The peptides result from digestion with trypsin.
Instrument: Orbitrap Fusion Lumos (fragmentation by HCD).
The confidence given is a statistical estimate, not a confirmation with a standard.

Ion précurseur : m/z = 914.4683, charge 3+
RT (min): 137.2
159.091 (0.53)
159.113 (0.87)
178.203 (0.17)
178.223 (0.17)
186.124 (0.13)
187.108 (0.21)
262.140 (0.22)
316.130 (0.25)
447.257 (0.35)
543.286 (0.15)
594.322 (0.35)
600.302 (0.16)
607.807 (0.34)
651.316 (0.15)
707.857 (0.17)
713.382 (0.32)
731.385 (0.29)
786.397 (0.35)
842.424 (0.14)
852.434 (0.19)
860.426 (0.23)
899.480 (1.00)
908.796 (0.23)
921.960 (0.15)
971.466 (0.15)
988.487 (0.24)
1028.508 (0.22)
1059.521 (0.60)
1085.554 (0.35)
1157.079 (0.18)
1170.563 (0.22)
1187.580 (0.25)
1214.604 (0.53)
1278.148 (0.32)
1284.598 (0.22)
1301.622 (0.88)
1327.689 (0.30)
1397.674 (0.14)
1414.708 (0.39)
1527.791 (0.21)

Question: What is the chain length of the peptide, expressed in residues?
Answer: 24 residues long.

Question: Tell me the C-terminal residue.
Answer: Lysine, K.

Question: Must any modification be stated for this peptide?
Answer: No reportable modification.

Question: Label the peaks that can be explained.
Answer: y2 +DK 262.140; y4 +GK 447.257; y5 +F 594.322; y6 +H 731.385; y7 +E 860.426; y8 +Q 988.487; y9 +A 1059.521; y10 +Q 1187.580; y11 +N 1301.622; y11++ 651.316; y12 +L 1414.708; y12++ 707.857; y13 +L 1527.791; y15++ +WE 921.960; y19++ 1157.079; y22++ +GGK 1278.148; y22+++ 852.434; b2 +SV 187.108; b8 786.397; b9 +I 899.480; b10 +W 1085.554; b10++ 543.286; b11 +E 1214.604; b11++ 607.807; b12 +L 1327.689; y8-NH3 971.466; y10-NH3 1170.563; y11-NH3 1284.598; y12-NH3 1397.674; a2 159.113; parent-NH3+++ 908.796; int(GK) 186.124; int(WE) 316.130; imm(W) 159.091

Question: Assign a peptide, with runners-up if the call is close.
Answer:
- SVGGKEDLIWELLNQAQEHFGKDK: secure